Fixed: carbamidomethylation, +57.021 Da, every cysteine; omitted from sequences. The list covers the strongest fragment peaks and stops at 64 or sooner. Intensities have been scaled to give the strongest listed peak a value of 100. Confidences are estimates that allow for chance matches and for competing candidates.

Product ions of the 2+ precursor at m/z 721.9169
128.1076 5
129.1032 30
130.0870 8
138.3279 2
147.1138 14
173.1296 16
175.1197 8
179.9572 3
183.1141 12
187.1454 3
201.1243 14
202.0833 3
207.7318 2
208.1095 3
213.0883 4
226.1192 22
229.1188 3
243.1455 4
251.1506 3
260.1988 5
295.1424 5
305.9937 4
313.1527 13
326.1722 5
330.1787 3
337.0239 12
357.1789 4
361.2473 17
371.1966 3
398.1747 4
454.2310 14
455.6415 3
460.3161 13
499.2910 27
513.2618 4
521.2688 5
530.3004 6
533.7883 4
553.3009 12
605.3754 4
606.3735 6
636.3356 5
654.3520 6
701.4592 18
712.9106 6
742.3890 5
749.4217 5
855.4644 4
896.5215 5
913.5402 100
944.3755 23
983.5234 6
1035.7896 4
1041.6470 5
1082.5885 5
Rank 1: VTSNKPDLQVTIK, very high, 99%
PTMs: none
Calculated mass: 1441.8140 Da
Bond coverage: 9 of 12
Source protein: Interferon regulatory factor 2 (IRF2, P14316)
Location: 281-293
Precursor neutral mass: 1441.819 Da
Order not fixed by the main ion series: V1-T2, S3-N4, P6-D7
Annotation: 147.1138 -> y1, 260.1988 -> y2, 361.2473 -> y3, 460.3161 -> y4, 701.4592 -> y6, 913.5402 -> y8, 1041.6470 -> y9, 201.1243 -> b2, 530.3004 -> b5, 855.4644 -> b8, 983.5234 -> b9, 1082.5885 -> b10, 129.1032 -> y1-H2O, 130.0870 -> y1-NH3, 896.5215 -> y8-NH3, 183.1141 -> b2-H2O, 173.1296 -> a2, 712.9106 -> precursor-H2O^2, 202.0833 -> int. SN, 213.0883 -> int. PD, 229.1188 -> int. DL, 243.1455 -> int. NK, 326.1722 -> int. PDL, 330.1787 -> int. SNK, 357.1789 -> int. DLQ, 454.2310 -> int. PDLQ, 553.3009 -> int. PDLQV, 654.3520 -> int. PDLQVT

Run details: This one is from Homo sapiens. Fragmentation type: HCD.